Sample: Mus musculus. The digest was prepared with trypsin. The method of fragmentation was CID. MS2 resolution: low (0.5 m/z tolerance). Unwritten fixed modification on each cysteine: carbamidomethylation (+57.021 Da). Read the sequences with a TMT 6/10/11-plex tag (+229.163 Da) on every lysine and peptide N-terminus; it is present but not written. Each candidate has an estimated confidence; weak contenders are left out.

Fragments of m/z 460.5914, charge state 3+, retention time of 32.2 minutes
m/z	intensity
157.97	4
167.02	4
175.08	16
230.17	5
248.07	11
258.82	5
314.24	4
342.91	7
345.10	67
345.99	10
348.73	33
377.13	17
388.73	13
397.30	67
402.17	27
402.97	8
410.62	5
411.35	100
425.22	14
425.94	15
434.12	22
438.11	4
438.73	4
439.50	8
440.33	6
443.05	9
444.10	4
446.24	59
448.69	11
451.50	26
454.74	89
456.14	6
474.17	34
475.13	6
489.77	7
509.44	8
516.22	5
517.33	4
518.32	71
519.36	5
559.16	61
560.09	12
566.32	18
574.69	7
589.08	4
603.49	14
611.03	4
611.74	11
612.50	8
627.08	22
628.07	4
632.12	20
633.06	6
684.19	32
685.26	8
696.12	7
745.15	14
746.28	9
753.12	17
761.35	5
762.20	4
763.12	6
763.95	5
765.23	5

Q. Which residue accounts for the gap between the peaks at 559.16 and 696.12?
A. The observed gap, 136.96, agrees with the residue mass of histidine (H), 137.06.

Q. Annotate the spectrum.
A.
157.97  y1-NH3
175.08  y1
345.10  y3
348.73  y6++
377.13  y7++
402.17  b2
411.35  b6++
443.05  y4-NH3
454.74  precursor-H2O+++
489.77  y9++
518.32  b8++
559.16  y5
560.09  y5 isotope
574.69  b9++
603.49  b10++
627.08  b4
628.07  b4 isotope
684.19  b5
685.26  b5 isotope
696.12  y6
753.12  y7

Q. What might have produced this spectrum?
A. TAPQGHVDLGR
Est. probability: 0.99
Next best: none

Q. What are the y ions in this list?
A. y1, y3, y5, y6, y7 and y9.

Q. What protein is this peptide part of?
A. Farnesyl pyrophosphate synthase (Fdps, Q920E5), residues 177 to 187.

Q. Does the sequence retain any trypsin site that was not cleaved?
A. Zero.

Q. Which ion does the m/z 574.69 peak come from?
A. Peak at m/z 574.69, assigned b9++: the first 9 residues (TAPQGHVDL), charge 2+.